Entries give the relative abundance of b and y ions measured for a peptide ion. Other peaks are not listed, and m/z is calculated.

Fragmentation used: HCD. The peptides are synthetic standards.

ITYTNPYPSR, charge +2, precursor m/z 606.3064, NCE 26
215.139 200 b2
262.151 10 y2
310.164 20 y5++
359.204 170 y3
367.185 50 y6++
378.202 20 b3
479.250 50 b4
499.241 70 y8++
522.267 50 y4
549.764 30 y9++
593.293 80 b5
619.320 999 y5
733.363 310 y6
834.410 350 y7
853.409 10 b7
997.474 370 y8
1098.521 130 y9

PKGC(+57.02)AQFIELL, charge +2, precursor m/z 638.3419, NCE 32
132.102 290 y1
226.155 90 b2
245.186 480 y2
321.655 30 b6++
374.229 40 y3
395.189 190 b7++
443.207 100 b4
451.731 150 b8++
514.244 100 b5
516.253 290 b9++
572.795 50 b10++
642.303 300 b6
789.371 619 b7
902.455 440 b8
1031.498 999 b9
1144.582 130 b10

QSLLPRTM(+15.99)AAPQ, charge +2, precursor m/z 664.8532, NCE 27
147.076 60 y1
216.098 60 b2
244.129 999 y2
315.166 40 y3
329.182 100 b3
442.266 50 b4
507.774 20 b9++
543.292 40 b10++
591.819 20 b11++
887.440 370 y8
943.503 10 b8
1000.524 70 y9
1014.540 50 b9
1085.577 689 b10
1113.609 50 y10
1200.641 20 y11

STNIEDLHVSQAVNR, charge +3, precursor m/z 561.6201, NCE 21
189.087 250 b2
303.130 90 b3
416.214 90 b4
455.746 30 y8++
459.267 20 y4
512.288 130 y9++
545.257 10 b5
569.802 110 y10++
587.326 20 y5
634.323 709 y11++
660.284 20 b6
674.358 50 y6
690.865 340 y12++
747.887 999 y13++
773.426 30 y7
798.410 20 y14++

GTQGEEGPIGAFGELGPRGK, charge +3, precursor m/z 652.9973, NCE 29
147.113 70 y1
159.076 140 b2
204.134 60 y2
287.135 50 b3
314.200 40 y6++
344.156 60 b4
407.233 30 y8++
457.288 50 y4
480.767 100 y9++
514.310 210 y5
516.285 50 y10++
544.796 240 y11++
601.338 70 y12++
627.394 140 y6
649.864 460 y13++
678.375 749 y14++
742.896 509 y15++
756.436 60 y7
807.418 210 y16++
813.458 250 y8
835.928 999 y17++
899.958 160 y18++
950.482 30 y19++
960.526 200 y9
1031.563 70 y10
1088.585 290 y11
1201.669 30 y12

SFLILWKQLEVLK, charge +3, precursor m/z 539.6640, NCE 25
147.113 20 y1
235.108 210 b2
260.197 20 y2
348.192 100 b3
359.265 10 y3
429.276 20 y7++
461.276 30 b4
488.308 20 y4
522.316 90 y8++
578.858 210 y9++
601.392 20 y5
635.400 320 y10++
691.942 999 y11++
729.451 40 y6
765.476 60 y12++
857.545 30 y7
1043.625 20 y8
1156.709 10 y9

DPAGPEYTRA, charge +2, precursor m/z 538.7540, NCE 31
213.087 390 b2
284.124 450 b3
341.146 200 b4
347.204 60 y3
368.685 260 y6++
397.196 60 y7++
481.241 260 y9++
510.267 120 y4
639.310 90 y5
736.362 659 y6
793.384 999 y7
864.421 450 y8